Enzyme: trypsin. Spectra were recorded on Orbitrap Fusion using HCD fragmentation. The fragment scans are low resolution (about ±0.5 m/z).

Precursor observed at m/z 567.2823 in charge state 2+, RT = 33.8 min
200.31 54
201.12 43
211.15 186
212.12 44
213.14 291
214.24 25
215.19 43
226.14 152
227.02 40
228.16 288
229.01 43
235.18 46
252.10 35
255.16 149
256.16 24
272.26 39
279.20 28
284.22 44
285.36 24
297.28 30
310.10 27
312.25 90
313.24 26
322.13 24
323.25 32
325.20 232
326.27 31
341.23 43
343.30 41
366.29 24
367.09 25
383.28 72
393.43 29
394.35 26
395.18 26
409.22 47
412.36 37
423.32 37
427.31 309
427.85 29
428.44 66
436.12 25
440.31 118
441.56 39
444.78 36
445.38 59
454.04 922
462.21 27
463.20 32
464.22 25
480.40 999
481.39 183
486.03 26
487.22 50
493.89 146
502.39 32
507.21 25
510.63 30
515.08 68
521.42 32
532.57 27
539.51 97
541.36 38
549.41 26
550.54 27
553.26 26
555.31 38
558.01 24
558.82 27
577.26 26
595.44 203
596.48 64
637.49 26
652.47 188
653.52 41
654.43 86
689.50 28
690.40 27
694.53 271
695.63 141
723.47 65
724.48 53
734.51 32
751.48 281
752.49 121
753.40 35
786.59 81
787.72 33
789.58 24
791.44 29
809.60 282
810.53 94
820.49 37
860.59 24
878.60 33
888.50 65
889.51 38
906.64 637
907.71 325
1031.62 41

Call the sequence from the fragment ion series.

The precursor at m/z 567.2823, charge 2+, has a neutral mass of 1132.550 Da.

Here is the y series, read from the C-terminus and starting from water plus a proton (19.018):
y2 255.16: +236.14 = perhaps H + V (order unknown)
y3 383.28: +128.12 = K/Q
y4 480.40: +97.12 = P
y5 595.44: +115.04 = D
y6 694.53: +99.09 = V
y7 809.60: +115.07 = D
y8 906.64: +97.04 = P
Subtract the last y ion from the whole peptide (MH+): 226.92 = perhaps A + R, or K/Q + V, or L/I + N (order unknown)

b series, N-terminal residue first, counted from a proton (1.007):
b2 228.16: +227.15 = perhaps A + R, or K/Q + V, or L/I + N (order unknown)
b3 325.20: +97.04 = P
b4 440.31: +115.11 = D
b5 539.51: +99.20 = V
b6 654.43: +114.92 = D
b7 751.48: +97.05 = P
The last b ion falls 364.07 short of MH+ minus water, which corresponds to residues not identified by this step

Together the steps give <gap 227.15>PDVDP(K/Q)<gap 236.14>, with each open stretch written as its mass.

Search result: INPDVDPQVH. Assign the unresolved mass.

IN accounts for the 227.15 gap (calc. 227.127).
VH accounts for the 236.14 gap (calc. 236.127).
Total: 1132.551 Da calculated, 1132.550 Da from the precursor.

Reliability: almost certain, 99%
Assigned peaks:
y2 255.16
y3 383.28
y4 480.40
y5 595.44
y6 694.53
y7 809.60
y8 906.64
y8 2+ 454.04
b2 228.16
b3 325.20
b4 440.31
b5 539.51
b6 654.43
b7 751.48
y7-H2O 791.44
y8-H2O 888.50
b2-NH3 211.15
b4-NH3 423.32
b5-H2O 521.42
b6-NH3 637.49
b7-NH3 734.51
a2 200.31
a3 297.28
a4 412.36
y4 isotope 481.39
y5 isotope 596.48
y6 isotope 695.63
b7 isotope 752.49
y7 isotope 810.53
y8 isotope 907.71